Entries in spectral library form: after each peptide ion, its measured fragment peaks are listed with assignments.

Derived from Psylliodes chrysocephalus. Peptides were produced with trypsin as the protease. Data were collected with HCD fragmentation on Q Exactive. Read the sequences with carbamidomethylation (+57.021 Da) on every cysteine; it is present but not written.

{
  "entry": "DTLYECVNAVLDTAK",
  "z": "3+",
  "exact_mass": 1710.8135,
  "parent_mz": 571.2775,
  "mz": [1219.592,1090.554,958.602,930.528,859.527,831.456,814.433,782.307,764.290,758.476,754.398,737.287,736.394,727.399,717.414,691.283,647.378,646.383,645.393,641.308,622.275,604.264,584.871,575.863,558.360,556.212,547.308,544.259,526.248,522.295,499.226,493.226,475.221,453.145,445.277,434.224,411.266,397.205,396.176,393.250,386.205,374.149,371.140,362.134,330.166,326.171,319.198,314.170,312.155,310.213,308.159,305.123,301.188,299.171,298.176,298.140,293.113,290.081,285.156,284.159,277.155,272.070,265.119,260.196,258.143,249.160,240.134,232.112,231.098,218.150,217.082,215.139,214.119,213.088,211.144,201.123,201.087,199.071,189.087,187.144,186.088,185.165,185.092,183.149,183.113,175.119,173.128,171.077,170.093,158.092,147.112,144.065,143.118,140.071,136.076,133.043,130.087,129.102,129.066,120.081],
  "i": [7,12,12,10,39,50,9,11,3,21,8,3,6,3,34,4,14,60,73,8,9,3,7,7,19,3,100,14,13,3,3,10,3,15,35,33,3,16,5,12,10,6,3,9,27,17,26,7,44,10,14,5,3,7,5,10,17,10,10,12,10,7,14,10,3,20,8,11,6,10,39,10,6,9,15,12,11,16,41,25,13,5,3,13,3,6,10,6,3,6,14,21,3,3,27,14,6,12,6,13],
  "label": ["y11","y10","","y9","","y8","y8-NH3","b6","b6-H2O","","","","","","y7","","","y6","","","b5","b5-H2O","","","","","y5","","","","","b4","b4-H2O","internal-YEC","","y4","","","","","","internal-CVN","","","b3","","y3","","b3-H2O","","","","y3-H2O","","","","internal-YE","internal-EC","internal-VNA","","internal-LY","internal-EC-H2O","internal-YE-CO","","","internal-LY-CO","","","","y2","b2","internal-TL","internal-VN","","","y2-NH3","","b2-H2O","a2","internal-TL-CO","internal-NA","","","","","","","","","internal-NA-CO","y1","","","","imm Y","imm C(cam)","y1-NH3","y1-H2O","",""]
}
Reliability: almost certain